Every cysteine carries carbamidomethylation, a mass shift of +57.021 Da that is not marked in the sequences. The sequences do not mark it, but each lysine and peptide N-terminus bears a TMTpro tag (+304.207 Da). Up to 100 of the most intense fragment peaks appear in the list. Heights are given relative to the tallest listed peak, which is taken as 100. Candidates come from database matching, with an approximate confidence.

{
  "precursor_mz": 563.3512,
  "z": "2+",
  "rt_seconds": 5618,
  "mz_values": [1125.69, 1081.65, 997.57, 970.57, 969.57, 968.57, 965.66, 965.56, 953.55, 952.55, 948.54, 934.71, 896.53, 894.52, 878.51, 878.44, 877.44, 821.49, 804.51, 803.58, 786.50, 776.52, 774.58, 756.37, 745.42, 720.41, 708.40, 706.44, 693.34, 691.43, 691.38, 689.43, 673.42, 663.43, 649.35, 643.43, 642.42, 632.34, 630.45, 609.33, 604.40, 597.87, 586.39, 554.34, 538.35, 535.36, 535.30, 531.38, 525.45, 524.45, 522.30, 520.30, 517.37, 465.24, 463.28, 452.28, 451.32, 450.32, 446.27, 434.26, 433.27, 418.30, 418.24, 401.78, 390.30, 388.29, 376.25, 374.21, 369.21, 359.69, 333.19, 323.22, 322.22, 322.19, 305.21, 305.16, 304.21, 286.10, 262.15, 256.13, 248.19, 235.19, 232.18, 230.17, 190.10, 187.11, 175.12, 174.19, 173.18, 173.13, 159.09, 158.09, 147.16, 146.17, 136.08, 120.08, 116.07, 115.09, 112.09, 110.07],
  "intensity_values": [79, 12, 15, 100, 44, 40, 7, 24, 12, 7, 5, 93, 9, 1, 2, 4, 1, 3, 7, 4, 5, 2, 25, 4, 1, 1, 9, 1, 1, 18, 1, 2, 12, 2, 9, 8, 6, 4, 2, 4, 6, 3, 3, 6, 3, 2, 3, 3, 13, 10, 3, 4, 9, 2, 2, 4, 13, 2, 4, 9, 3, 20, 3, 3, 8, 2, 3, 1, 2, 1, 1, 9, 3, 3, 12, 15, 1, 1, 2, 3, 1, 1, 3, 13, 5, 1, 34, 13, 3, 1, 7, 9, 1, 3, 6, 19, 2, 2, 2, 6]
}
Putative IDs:
#1 IVSSIFR: 0.99
Formula: C46[13C]7H89N11[15N]2O13 | Theoretical neutral mass: 1124.6878 Da | Matched intensity: 32% | Protein: PSME3-interacting protein (Psme3ip1, Q91WE2) | Residues: 240-246 | Stretches of unproven order: none
Peak annotations: 1125.69 precursor, 175.12 y1, 418.30 b1, 120.08 F immonium, 691.43 b4, 305.16 y2-NH3, 673.42 b4-H2O, 305.21 cleaved tag, 517.37 b2, 708.40 y6, 158.09 y1-NH3, 390.30 a1, 804.51 b5, 554.34 precursor-H2O^2, 604.40 b3, 786.50 b5-H2O, 609.33 y5, 322.19 y2, 418.24 y3-NH3, 522.30 y4, 586.39 b3-H2O, 776.52 a5, 663.43 a4, 112.09 R-NH3 immonium, 691.38 y6-NH3

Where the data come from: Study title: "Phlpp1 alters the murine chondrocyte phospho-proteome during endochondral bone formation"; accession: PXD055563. This one is from Mus musculus. Experimental condition: material: chondrocytes; extract: total protein (unenriched); fraction: 09. Enzyme: trypsin. Instrument of acquisition: Orbitrap Fusion Lumos.